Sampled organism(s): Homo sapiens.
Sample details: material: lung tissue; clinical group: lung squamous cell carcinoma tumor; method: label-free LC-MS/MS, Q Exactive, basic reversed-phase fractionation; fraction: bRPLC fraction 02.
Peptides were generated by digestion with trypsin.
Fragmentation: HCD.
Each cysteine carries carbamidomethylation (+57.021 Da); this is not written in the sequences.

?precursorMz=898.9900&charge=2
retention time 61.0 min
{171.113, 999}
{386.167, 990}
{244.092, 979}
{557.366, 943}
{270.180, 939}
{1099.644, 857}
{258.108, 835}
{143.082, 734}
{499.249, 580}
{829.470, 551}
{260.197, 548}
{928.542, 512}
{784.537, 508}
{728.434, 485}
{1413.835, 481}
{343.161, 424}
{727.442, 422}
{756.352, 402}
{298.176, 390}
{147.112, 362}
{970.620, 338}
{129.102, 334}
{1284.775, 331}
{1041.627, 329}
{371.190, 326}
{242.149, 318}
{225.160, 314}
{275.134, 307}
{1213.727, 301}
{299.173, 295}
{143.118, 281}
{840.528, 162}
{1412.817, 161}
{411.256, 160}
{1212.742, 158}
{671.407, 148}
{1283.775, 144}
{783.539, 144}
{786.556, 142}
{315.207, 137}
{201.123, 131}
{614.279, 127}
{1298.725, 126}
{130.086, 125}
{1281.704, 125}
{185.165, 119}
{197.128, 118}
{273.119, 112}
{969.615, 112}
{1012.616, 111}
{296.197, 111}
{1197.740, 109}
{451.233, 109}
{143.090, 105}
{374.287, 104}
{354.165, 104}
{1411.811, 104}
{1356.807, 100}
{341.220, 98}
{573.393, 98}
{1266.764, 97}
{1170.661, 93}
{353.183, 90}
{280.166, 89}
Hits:
1. [+43.0058]-VDQIQEIVTGNPTVIK | 99%
Modified residues: carbamylation on the N-terminus; Chemical formula: C78H133N21O27; Calculated mass: 1795.9680 Da; Cleavages seen: 13 of 15; Species: Homo sapiens
Peak assignments:
  147.112 y(1)
  260.197 y(2)
  557.366 y(5)
  671.407 y(6)
  728.434 y(7)
  829.470 y(8)
  928.542 y(9)
  1041.627 y(10)
  1170.661 y(11)
  1298.725 y(12)
  1411.811 y(13)
  143.082 b(1)
  258.108 b(2)
  386.167 b(3)
  499.249 b(4)
  756.352 b(6)
  129.102 y(1)-H2O
  130.086 y(1)-NH3
  1281.704 y(12)-NH3
  273.119 int. TGN
  280.166 int. PTV-H2O
  298.176 int. PTV
  353.183 int. IQE-H2O
  371.190 int. IQE
  411.256 int. PTVI
  1412.817 y(13) isotope